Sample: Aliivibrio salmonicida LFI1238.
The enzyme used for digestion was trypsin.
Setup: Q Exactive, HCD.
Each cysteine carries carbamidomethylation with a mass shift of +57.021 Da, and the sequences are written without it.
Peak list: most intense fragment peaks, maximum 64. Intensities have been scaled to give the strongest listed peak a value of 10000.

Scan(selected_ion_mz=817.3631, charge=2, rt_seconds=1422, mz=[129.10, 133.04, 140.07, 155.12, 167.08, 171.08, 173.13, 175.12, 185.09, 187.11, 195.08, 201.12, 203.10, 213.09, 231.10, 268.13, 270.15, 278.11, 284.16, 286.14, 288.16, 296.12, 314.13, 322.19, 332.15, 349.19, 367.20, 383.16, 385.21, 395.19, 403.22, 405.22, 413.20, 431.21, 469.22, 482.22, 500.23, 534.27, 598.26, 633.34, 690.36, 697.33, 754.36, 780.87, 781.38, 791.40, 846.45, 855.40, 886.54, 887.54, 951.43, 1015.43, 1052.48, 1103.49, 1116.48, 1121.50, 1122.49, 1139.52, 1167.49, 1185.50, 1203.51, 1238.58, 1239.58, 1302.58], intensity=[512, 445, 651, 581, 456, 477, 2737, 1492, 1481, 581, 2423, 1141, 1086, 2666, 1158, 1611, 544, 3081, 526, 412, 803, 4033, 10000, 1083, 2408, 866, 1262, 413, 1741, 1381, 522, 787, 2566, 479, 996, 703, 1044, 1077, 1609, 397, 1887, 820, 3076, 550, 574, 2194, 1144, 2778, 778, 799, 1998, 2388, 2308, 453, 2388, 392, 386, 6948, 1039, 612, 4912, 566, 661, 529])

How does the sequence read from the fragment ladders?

Precursor record: m/z 817.3631 | charge 2+ | neutral mass 1632.712 Da.

y series read C-terminus first; origin at water plus a proton (19.018):
y1 175.12: +156.10 = R
y2 322.19: +147.07 = F
y3 469.22: +147.03 = M(+15.99)
y4 598.26: +129.04 = E
y5 697.33: +99.07 = V
y6 754.36: +57.03 = G
y7 855.40: +101.04 = T
y8 1015.43: +160.03 = C(+57.02)
y9 1116.48: +101.05 = T
y10 1203.51: +87.03 = S
y11 1302.58: +99.07 = V
Remainder from the last y ion to MH+: 331.14 = a gap of unknown composition

b ladder, starting at 1.007 for a proton, read from the N-terminus:
b2 231.10: +230.09 = a gap (could be E + T, or M + V, in either order)
b3 332.15: +101.05 = T
b4 431.21: +99.06 = V

So far the sequence reads (230.09 Da)TVSTCTGVEM[Oxidation]FR, with masses in place of the unread parts.

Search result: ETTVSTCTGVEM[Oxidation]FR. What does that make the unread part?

- ET: calculated 230.090, observed 230.09
Whole peptide: calculated 1632.712 Da, measured 1632.712.

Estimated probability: 99%
Peak labels: Imm-C(cam) (133.04), internal-TV-CO (173.13), y_1 (175.12), internal-VS (187.11), internal-TV (201.12), a_2 (203.10), b_2-H2O (213.09), b_2 (231.10), internal-GVE-H2O (268.13), internal-TVS-H2O (270.15), internal-GVE (286.14), internal-TVS (288.16), b_3-H2O (314.13), y_2 (322.19), b_3 (332.15), a_4 (403.22), y_3-CH4SO (405.22), b_4-H2O (413.20), b_4 (431.21), y_3 (469.22), b_5-H2O (500.23), y_4-CH4SO (534.27), y_4 (598.26), y_5-CH4SO (633.34), y_6-CH4SO (690.36), y_5 (697.33), y_6 (754.36), y_7-CH4SO (791.40), y_7 (855.40), y_8-CH4SO (951.43), y_8 (1015.43), y_9-CH4SO (1052.48), y_9 (1116.48), y_10-CH4SO (1139.52), y_10-H2O (1185.50), y_10 (1203.51), y_11-CH4SO (1238.58), y_11-CH4SO iso1 (1239.58), y_11 (1302.58)